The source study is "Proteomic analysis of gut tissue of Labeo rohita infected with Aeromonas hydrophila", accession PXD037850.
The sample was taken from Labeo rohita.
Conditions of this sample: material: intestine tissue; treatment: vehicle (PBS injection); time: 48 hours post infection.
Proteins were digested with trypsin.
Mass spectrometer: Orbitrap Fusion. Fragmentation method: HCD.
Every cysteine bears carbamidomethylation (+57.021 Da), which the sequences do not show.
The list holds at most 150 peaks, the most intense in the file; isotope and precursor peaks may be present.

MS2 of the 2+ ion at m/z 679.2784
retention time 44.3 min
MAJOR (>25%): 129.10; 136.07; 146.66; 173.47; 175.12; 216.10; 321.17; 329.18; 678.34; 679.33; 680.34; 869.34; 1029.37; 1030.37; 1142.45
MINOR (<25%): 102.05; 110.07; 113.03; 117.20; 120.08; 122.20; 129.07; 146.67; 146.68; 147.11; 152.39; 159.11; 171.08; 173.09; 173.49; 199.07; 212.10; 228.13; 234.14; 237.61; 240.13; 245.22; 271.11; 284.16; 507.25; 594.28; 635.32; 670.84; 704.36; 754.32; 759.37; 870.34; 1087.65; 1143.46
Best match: TNLCDCSWSSK (confident, 99%)
Modifications: only the fixed ones | Matched intensity: 43% | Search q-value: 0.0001 | Source protein: Alcohol dehydrogenase 1-like protein (ROHU_028014, A0A498M4S7) | Location: 96-106 | Protein's organism: Labeo rohita
Assigned peaks: {"147.11": "y_1 +K", "234.14": "y_2 +S", "321.17": "y_3 +S", "507.25": "y_4 +W", "594.28": "y_5 +S", "754.32": "y_6 +C", "869.34": "y_7 +D", "1029.37": "y_8 +C", "1142.45": "y_9 +L", "216.10": "b_2 +TN", "329.18": "b_3 +L", "129.10": "y_1-H2O", "199.07": "b_2-NH3", "228.13": "int(NL)", "870.34": "y_7 13C", "1030.37": "y_8 13C", "1143.46": "y_9 13C"}